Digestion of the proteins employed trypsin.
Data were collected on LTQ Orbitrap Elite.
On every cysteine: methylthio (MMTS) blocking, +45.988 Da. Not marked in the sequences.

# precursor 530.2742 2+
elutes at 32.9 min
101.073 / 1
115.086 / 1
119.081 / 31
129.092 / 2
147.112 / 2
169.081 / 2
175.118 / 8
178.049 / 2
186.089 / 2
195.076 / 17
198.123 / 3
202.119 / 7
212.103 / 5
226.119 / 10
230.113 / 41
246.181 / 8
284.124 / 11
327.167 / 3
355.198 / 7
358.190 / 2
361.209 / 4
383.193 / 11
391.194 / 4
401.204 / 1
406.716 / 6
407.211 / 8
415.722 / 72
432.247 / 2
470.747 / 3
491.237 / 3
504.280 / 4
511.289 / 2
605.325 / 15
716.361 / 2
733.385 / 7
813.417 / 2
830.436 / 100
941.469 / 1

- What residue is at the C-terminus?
  Arginine, symbol R.

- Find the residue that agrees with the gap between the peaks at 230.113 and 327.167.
  The residue mass of proline (P) is 97.053, which matches the gap of 97.054.

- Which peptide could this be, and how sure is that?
  TQPQTLTDR
Confidence: 99%
Other candidates: nothing close

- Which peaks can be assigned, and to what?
  175.118 y1+ +R | 391.194 y3+ +TD | 504.280 y4+ +L | 605.325 y5+ +T | 733.385 y6+ +Q | 830.436 y7+ +P | 415.722 y7++ | 230.113 b2+ +TQ | 327.167 b3+ +P | 716.361 y6-NH3+ | 358.190 y6-H2O++ | 813.417 y7-NH3+ | 406.716 y7-H2O++ | 407.211 y7-NH3++ | 941.469 y8-NH3+ | 470.747 y8-H2O++ | 212.103 b2-H2O+ | 202.119 a2+ | 198.123 int QP-CO | 226.119 int QP

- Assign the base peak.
  Ion y7+ is the peak at m/z 830.436: the last 7 residues (PQTLTDR), charge 1+.